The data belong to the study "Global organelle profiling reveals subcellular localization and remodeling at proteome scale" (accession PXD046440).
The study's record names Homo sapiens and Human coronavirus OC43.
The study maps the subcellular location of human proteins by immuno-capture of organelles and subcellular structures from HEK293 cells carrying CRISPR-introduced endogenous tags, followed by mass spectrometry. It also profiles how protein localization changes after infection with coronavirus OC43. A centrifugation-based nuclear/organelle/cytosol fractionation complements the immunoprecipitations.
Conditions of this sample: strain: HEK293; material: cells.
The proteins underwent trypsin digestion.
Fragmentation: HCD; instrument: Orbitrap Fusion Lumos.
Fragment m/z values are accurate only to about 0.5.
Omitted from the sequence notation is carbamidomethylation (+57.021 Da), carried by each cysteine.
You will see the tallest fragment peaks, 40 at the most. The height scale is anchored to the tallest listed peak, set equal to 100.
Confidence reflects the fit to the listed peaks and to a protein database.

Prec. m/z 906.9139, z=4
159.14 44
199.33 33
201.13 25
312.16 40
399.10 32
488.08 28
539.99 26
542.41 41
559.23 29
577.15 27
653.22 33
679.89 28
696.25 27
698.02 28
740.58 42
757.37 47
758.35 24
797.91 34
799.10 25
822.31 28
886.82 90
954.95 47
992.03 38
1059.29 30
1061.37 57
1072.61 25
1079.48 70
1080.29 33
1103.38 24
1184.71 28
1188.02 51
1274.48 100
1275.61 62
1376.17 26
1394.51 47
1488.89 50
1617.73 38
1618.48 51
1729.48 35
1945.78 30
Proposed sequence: EALKDEYDDLSDLTAAQQETLSDWESQFTFK selected as M+1
Posterior probability: 50%
Close rivals: EALKDEYDDLSDLTAAQ(deam)QETLSDWESQFTFK (prob. 20%); EALKDEYDDLSDLTAAQQ(deam)ETLSDWESQFTFK (prob. 15%)
Source protein: Membrane-associated progesterone receptor component 1 (PGRMC1, O00264)
Neutral mass: 3623.626 Da (M+1 peak)
Peaks accounted for, assuming the first:
Imm-W	159.14
b2	201.13
y4	542.41
b12²⁺	698.02
y6	757.37
y6 M+1	758.35
y18²⁺	1059.29
b9-H2O	1061.37
y8	1072.61
b9	1079.48
b9 M+1	1080.29
y10	1274.48
y10 M+1	1275.61
b12	1394.51
y12	1488.89
y13	1617.73